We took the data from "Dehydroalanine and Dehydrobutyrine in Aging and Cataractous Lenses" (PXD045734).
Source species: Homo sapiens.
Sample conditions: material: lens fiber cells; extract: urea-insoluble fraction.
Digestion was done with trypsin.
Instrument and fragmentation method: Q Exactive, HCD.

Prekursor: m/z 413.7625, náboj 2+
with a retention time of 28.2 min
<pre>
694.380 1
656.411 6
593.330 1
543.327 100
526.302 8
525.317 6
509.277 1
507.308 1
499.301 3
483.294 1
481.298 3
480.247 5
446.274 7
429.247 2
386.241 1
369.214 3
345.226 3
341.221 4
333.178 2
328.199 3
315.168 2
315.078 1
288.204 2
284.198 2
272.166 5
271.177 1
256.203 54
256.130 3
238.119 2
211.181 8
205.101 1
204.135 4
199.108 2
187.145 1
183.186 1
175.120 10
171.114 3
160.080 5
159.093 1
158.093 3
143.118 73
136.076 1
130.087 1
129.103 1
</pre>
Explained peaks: 175.120 y1; 288.204 y2; 345.226 y3; 446.274 y4; 543.327 y5; 272.166 y5 2+; 656.411 y6; 171.114 b1; 284.198 b2; 158.093 y1-NH3; 271.177 y2-NH3; 328.199 y3-NH3; 429.247 y4-NH3; 525.317 y5-H2O; 526.302 y5-NH3; 143.118 a1; 256.203 a2; 199.108 int(PT); 238.119 int(PTG-H2O); 256.130 int(PTG); 369.214 int(LPTG)
Shortlist: {"[Carbamidomethyl]-LLPTGIR": "good"}
Elemental formula: C37H67N11O10; Monoisotopic mass: 825.5072 Da; Precursor mass error: +3.9 ppm; Share of listed intensity explained: 85%; Cleavages seen: 6 of 6; Observed mass: 825.510 Da; Stretches of unproven order: none